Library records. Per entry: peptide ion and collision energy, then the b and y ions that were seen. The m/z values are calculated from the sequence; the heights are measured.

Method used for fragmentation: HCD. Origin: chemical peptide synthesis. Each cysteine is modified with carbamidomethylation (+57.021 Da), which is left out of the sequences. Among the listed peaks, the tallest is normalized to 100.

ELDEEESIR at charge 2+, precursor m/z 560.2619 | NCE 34
175.119, 48 [y1]
243.134, 7 [b2]
288.203, 12 [y2]
358.161, 7 [b3]
375.235, 39 [y3]
504.278, 52 [y4]
633.320, 65 [y5]
762.363, 40 [y6]
877.390, 100 [y7]
990.474, 6 [y8]

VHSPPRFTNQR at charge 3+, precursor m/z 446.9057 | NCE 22
237.135, 24 [b2]
324.167, 4 [b3]
508.275, 21 [y8++]
551.791, 100 [y9++]
620.321, 6 [y10++]

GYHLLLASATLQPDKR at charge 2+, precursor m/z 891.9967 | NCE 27
175.119, 31 [y1]
303.214, 72 [y2]
358.151, 83 [b3]
471.235, 100 [b4]
515.294, 50 [y4]
584.319, 90 [b5]
643.352, 17 [y5]
697.403, 68 [b6]
756.436, 20 [y6]
768.440, 56 [b7]
781.954, 33 [y14++]
855.472, 14 [b8]
857.484, 36 [y7]
926.509, 14 [b9]
928.521, 40 [y8]
1015.553, 92 [y9]
1027.557, 10 [b10]
1086.590, 96 [y10]
1140.641, 8 [b11]
1199.674, 91 [y11]
1268.700, 24 [b12]
1312.758, 68 [y12]
1425.842, 24 [y13]
1480.779, 9 [b14]

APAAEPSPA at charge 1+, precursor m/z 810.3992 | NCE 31
169.097, 12 [b2]
187.108, 100 [y2]
240.134, 20 [b3]
274.140, 16 [y3]
311.171, 23 [b4]
371.193, 56 [y4]
440.214, 70 [b5]
624.299, 15 [b7]

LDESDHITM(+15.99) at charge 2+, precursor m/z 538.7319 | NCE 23
166.053, 100 [y1]
229.118, 67 [b2]
267.101, 27 [y2]
358.161, 14 [b3]
360.155, 4 [y6++]
424.676, 8 [y7++]
456.209, 4 [b8++]
517.244, 8 [y4]
632.271, 9 [y5]
697.279, 12 [b6]
719.303, 34 [y6]
810.363, 24 [b7]
848.345, 90 [y7]
911.411, 45 [b8]
963.372, 79 [y8]

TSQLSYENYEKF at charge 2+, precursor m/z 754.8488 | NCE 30
166.086, 4 [y1]
189.087, 20 [b2]
294.181, 36 [y2]
317.146, 45 [b3]
423.224, 14 [y3]
430.230, 15 [b4]
586.287, 17 [y4]
700.330, 24 [y5]
829.373, 24 [y6]
992.436, 34 [y7]
1079.468, 100 [y8]
1192.552, 42 [y9]
1320.611, 8 [y10]

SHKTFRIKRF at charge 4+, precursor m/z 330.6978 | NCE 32
166.086, 10 [y1]
177.100, 4 [b3++]
225.098, 67 [b2]
322.187, 30 [y2]
353.193, 5 [b3]
360.237, 79 [y5++]
411.584, 52 [y9+++]
433.772, 94 [y6++]
450.282, 21 [y3]
484.295, 100 [y7++]
548.343, 57 [y8++]
563.366, 27 [y4]

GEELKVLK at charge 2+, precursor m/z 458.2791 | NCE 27
147.113, 52 [y1]
187.071, 87 [b2]
260.197, 22 [y2]
300.726, 2 [y5++]
316.114, 31 [b3]
359.265, 20 [y3]
365.247, 27 [y6++]
429.198, 13 [b4]
429.768, 14 [y7++]
487.360, 31 [y4]
557.293, 6 [b5]
600.444, 52 [y5]
656.361, 31 [b6]
729.487, 100 [y6]
769.445, 35 [b7]

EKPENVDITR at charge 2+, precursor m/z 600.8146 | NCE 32
175.119, 4 [y1]
258.145, 2 [b2]
276.167, 3 [y2]
389.251, 12 [y3]
463.235, 3 [b8++]
472.246, 70 [y8++]
504.278, 11 [y4]
536.293, 8 [y9++]
603.346, 6 [y5]
717.389, 20 [y6]
846.432, 11 [y7]
925.463, 1 [b8]
943.484, 100 [y8]

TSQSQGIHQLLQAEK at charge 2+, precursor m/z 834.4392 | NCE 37
147.113, 91 [y1]
189.087, 25 [b2]
276.155, 49 [y2]
317.146, 16 [b3]
347.193, 100 [y3]
404.178, 22 [b4]
475.251, 48 [y4]
483.772, 13 [y8++]
540.775, 6 [b10++]
568.825, 5 [y10++]
588.335, 55 [y5]
589.258, 14 [b6]
597.317, 5 [b11++]
632.854, 3 [y11++]
676.370, 14 [y12++]
701.419, 56 [y6]
702.342, 6 [b7]
740.399, 5 [y13++]
783.915, 6 [y14++]
829.478, 34 [y7]
839.401, 35 [b8]
966.537, 80 [y8]
967.459, 55 [b9]
1079.621, 13 [y9]
1080.543, 46 [b10]
1136.642, 40 [y10]
1193.627, 27 [b11]
1264.701, 5 [y11]
1321.686, 13 [b12]
1351.733, 24 [y12]
1392.723, 4 [b13]
1521.766, 4 [b14]

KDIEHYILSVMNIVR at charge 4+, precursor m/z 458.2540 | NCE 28
175.119, 13 [y1]
194.139, 2 [y3++]
244.129, 1 [b2]
251.161, 1 [y4++]
274.187, 40 [y2]
312.161, 2 [b5++]
316.681, 4 [y5++]
387.271, 33 [y3]
393.693, 9 [b6++]
450.235, 23 [b7++]
501.314, 100 [y4]
506.777, 26 [b8++]
550.293, 48 [b9++]
599.827, 23 [b10++]
623.315, 5 [b5]
632.355, 24 [y5]
665.347, 5 [b11++]
722.369, 5 [b12++]
786.378, 8 [b6]
899.462, 8 [b7]
1012.546, 4 [b8]
1099.578, 6 [b9]
1198.647, 2 [b10]
1329.687, 1 [b11]